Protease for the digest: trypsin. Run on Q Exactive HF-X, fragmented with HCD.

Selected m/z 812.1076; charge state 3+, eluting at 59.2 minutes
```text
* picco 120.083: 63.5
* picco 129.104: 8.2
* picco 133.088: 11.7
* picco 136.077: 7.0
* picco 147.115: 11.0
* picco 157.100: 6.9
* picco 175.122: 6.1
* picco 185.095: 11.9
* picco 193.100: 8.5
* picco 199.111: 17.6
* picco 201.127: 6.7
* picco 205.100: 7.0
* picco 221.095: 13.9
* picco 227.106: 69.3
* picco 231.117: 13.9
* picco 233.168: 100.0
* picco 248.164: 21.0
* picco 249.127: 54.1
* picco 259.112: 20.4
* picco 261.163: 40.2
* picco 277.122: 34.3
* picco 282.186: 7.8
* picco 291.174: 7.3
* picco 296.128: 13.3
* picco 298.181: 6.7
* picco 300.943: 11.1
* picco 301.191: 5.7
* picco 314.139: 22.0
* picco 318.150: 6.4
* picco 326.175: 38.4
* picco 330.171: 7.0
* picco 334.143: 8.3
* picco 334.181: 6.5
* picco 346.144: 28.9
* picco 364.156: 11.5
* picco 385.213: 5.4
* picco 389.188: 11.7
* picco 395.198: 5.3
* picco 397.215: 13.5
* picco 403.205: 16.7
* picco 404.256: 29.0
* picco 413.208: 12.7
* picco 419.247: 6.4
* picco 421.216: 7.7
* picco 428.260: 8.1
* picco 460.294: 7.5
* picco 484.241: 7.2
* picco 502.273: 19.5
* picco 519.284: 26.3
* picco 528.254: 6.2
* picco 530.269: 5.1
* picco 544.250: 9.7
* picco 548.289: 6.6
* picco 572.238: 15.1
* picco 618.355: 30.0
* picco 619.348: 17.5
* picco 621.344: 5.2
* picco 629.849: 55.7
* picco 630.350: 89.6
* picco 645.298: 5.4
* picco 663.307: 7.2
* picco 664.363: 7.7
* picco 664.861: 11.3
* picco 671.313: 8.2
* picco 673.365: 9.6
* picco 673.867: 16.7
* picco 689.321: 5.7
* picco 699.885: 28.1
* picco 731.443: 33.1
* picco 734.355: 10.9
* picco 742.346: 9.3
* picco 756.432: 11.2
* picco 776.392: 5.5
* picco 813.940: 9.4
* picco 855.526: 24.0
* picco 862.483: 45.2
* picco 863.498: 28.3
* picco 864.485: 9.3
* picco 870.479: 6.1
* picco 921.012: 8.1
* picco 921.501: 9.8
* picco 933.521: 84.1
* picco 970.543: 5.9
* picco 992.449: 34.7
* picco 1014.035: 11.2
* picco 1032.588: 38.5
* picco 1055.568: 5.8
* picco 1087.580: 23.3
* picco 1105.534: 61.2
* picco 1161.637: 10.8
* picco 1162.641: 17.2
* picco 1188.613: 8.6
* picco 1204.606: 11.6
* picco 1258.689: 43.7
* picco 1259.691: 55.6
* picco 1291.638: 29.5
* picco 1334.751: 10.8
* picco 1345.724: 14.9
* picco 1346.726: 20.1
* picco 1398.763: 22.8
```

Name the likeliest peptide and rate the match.
FIFGETLDLPIAM[Oxidation]DPAQVANKK (99%)

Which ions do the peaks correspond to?
120.08 is F immonium; 129.10 is y1-H2O; 147.12 is y1; 233.17 is a2; 261.16 is b2; 428.26 is y8++; 460.29 is y4; 699.89 is y13++; 756.43 is y14++; 813.94 is y15++; 855.53 is y8; 870.48 is y16++; 921.01 is y17++; 970.54 is y9; 1014.04 is y19++; 1087.58 is y20++; 1188.61 is y11; 1398.76 is y13
Apparently also in the isolation window: EFSPEVAMLVDGVTK [z=2] - 248.16 is y2; 277.12 is b2; 364.16 is b3; 404.26 is y4; 519.28 is y5; 618.36 is y6; 689.32 is b6; 731.44 is y7; 862.48 is y8; 933.52 is y9; 1032.59 is y10; 1161.64 is y11; 1258.69 is y12; 1345.72 is y13